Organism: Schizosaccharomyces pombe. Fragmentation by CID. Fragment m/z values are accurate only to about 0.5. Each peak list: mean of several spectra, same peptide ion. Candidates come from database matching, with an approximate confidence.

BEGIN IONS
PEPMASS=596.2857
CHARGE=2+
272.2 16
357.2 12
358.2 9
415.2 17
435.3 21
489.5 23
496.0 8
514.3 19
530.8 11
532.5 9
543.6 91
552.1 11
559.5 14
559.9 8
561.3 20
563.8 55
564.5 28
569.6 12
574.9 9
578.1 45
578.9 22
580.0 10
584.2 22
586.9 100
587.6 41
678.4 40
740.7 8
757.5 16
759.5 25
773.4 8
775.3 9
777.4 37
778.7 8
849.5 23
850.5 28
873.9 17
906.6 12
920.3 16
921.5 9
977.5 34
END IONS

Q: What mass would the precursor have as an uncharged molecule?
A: From (m/z − 1.00728) × 2 we get 1190.557 Da.

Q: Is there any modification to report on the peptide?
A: No modifications to list.

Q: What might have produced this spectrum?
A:
  DVAEVNEYPR - almost certain, 99%

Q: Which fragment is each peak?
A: y2 (272.2), y3 (435.3), y5 (678.4), y6 (777.4), y7 (906.6), y8 (977.5), y8^2 (489.5), b4 (415.2), b5 (514.3), b7 (757.5), b8 (920.3), precursor-18^2 (586.9)

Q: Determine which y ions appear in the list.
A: y2, y3, y5, y6, y7 and y8.

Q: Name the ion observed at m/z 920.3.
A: The m/z 920.3 peak is b8, meaning the first 8 residues (DVAEVNEY), charge 1+.

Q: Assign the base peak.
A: m/z: 586.9 | Ion: precursor-18^2 | Description: the whole peptide after loss of water